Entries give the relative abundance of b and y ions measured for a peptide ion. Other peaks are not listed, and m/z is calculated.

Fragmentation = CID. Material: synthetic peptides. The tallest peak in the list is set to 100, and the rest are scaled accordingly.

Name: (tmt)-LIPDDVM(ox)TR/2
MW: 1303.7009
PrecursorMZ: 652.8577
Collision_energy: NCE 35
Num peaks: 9
343.254 36 b1
456.338 64 b2
522.270 73 y4
637.297 36 y5
668.418 55 b4
783.445 100 b5
849.377 55 y7
882.513 9 b6
962.461 18 y8

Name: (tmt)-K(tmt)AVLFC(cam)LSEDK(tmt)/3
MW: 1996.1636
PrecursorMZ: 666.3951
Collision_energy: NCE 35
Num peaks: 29
246.155 3 y2++
294.218 5 b1++
329.736 23 b2++
376.276 62 y1
379.270 53 b3++
410.734 1 y5++
435.812 66 b4++
490.750 7 y6++
491.303 38 y2
509.347 36 b5++
587.428 7 b1
589.362 78 b6++
620.345 39 y3
645.904 100 b7++
658.465 7 b2
689.420 61 b8++
705.879 1 y10++
707.377 94 y4
753.941 37 b9++
757.534 12 b3
811.455 76 b10++
820.461 46 y5
870.618 16 b4
980.492 18 y6
1017.686 11 b5
1127.560 16 y7
1177.717 6 b6
1240.645 9 y8
1290.801 1 b7

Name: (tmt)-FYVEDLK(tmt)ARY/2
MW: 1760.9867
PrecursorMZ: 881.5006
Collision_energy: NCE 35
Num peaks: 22
338.182 2 y2
377.239 52 b1
409.219 7 y3
440.284 13 y5++
497.798 7 y6++
540.302 70 b2
611.853 17 y8++
639.370 46 b3
677.395 15 b7++
693.385 11 y9++
712.913 9 b8++
766.477 24 y4
768.413 76 b4
790.964 100 b9++
883.440 35 b5
994.588 50 y6
996.524 11 b6
1123.631 39 y7
1222.699 43 y8
1353.782 11 b7
1385.763 52 y9
1424.819 7 b8